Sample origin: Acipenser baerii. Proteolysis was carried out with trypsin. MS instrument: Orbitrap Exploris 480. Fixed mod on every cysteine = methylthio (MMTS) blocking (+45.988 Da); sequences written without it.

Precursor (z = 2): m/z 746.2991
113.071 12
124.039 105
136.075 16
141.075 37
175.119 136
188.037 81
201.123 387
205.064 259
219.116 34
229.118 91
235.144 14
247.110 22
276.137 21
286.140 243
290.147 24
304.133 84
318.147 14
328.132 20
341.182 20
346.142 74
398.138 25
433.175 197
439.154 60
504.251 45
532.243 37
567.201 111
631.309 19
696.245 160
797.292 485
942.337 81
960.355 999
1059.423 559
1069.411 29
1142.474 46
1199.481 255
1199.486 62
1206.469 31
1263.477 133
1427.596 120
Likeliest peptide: DIGM(ox)VYTEQCDR, near certain
Molecular formula: C59H94N16O23S3; Monoisotopic mass: 1490.5840 Da; Intensity explained: 86%; Observed mass: 1490.584 Da; Order not shown by the fragments: D1-I2, Q9-C10
Peak identities: 136.075 (imm Y), 175.119 (y1), 201.123 (a2), 205.064 (int GM(ox)), 219.116 (int M(ox)V-28), 229.118 (b2), 247.110 (int M(ox)V), 286.140 (b3), 290.147 (y2), 304.133 (int GM(ox)V), 318.147 (int IGM(ox)), 433.175 (b4), 504.251 (a5), 532.243 (b5), 567.201 (y4), 631.309 (b6-64), 696.245 (y5), 797.292 (y6), 942.337 (y7-18), 960.355 (y7), 1059.423 (y8), 1199.481 (y10-64), 1206.469 (y9), 1263.477 (y10)